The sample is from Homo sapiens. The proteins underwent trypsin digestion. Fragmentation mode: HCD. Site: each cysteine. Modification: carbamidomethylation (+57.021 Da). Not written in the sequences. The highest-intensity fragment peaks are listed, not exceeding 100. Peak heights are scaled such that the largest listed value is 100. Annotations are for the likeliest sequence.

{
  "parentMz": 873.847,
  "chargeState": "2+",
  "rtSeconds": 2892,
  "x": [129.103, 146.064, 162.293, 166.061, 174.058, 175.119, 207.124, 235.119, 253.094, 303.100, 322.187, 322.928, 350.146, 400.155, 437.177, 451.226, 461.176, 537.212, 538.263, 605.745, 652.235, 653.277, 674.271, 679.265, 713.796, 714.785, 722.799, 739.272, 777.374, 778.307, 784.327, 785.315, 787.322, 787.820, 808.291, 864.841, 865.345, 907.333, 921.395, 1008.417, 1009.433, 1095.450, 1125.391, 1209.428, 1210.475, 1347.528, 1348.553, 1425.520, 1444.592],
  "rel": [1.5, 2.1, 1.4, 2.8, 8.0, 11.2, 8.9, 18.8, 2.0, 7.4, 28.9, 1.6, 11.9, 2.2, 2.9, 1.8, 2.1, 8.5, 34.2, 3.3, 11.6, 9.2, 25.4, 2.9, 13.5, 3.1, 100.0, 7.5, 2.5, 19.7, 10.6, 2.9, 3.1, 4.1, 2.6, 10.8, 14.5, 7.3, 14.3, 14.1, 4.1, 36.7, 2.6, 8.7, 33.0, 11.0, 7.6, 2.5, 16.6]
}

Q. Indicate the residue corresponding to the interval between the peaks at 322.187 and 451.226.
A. The peaks are 129.039 apart, matching glutamate (E) with residue mass 129.043.

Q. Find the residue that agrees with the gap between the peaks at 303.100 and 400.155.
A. The gap equals 97.055 and corresponds to proline (P), which has a residue mass of 97.053.

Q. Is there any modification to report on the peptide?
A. Yes. Reportable: acetylation on the N-terminus.

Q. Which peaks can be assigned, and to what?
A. 175.12 [y1 +R] | 322.19 [y2 +F] | 451.23 [y3 +E] | 538.26 [y4 +S] | 784.33 [y6 +MD] | 921.40 [y7 +H] | 1008.42 [y8 +S] | 1095.45 [y9 +S] | 1210.48 [y10 +D] | 605.75 [y10^2] | 1347.53 [y11 +H] | 674.27 [y11^2] | 1444.59 [y12 +P] | 722.80 [y12^2] | 787.32 [y13^2 +E] | 174.06 [b1 +(+42.01)-M] | 303.10 [b2 +E] | 400.16 [b3 +P] | 537.21 [b4 +H] | 652.24 [b5 +D] | 739.27 [b6 +S] | 1209.43 [b10] | 1425.52 [b12 +SE] | 713.80 [y12-18^2] | 778.31 [y13-18^2] | 808.29 [b7-18] | 146.06 [a1] | 864.84 [p-18^2] | 207.12 [int(PH-28)] | 235.12 [int(PH)] | 253.09 [int(HD)] | 350.15 [int(PHD)] | 437.18 [int(PHDS)] | 787.82 [y13^2 13C] | 865.35 [p-18^2 13C]

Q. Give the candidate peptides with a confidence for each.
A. (+42.01)-MEPHDSSHMDSEFR, very high

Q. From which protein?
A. Platelet-activating factor receptor (PTAFR, P25105), residues 1 to 14.

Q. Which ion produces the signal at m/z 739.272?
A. Ion b6 is the peak at m/z 739.272: the first 6 residues (MEPHDS), charge 1+.

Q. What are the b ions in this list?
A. b1, b2, b3, b4, b5, b6, b10 and b12.